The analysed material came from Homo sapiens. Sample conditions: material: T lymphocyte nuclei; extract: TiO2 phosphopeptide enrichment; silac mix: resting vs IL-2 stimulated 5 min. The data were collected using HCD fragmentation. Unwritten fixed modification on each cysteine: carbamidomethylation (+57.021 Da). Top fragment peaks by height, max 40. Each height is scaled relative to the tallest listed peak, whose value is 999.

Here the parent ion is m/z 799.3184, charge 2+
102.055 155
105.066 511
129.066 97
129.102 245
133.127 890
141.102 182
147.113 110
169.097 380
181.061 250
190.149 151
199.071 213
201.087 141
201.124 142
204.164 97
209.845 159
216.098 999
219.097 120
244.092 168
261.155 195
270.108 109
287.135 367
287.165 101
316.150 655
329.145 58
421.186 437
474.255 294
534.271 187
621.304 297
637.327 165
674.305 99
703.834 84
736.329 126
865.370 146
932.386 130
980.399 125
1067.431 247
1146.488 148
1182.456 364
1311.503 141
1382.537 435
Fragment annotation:
147.113  y1
261.155  y2
421.186  y3
534.271  y4
621.304  y5
736.329  y6
865.370  y7
980.399  y8
1067.431  y9
1182.456  y10
1311.503  y11
1382.537  y12
216.098  b2
287.135  b3
129.102  y1-H2O
199.071  b2-NH3
270.108  b3-NH3
201.087  int(AE)
201.124  int(SL)
316.150  int(DSL)
329.145  int(QAE)
102.055  imm. E
Peptide matches:
1) SQAEDSDEDSLCNK [almost certain, 99%]
PTMs: only the fixed ones
Explained intensity: 59%
Backbone bonds with an ion: 12 of 13
Species: Homo sapiens
Neutral mass: 1596.622 Da
Stretches of unproven order: S1-Q2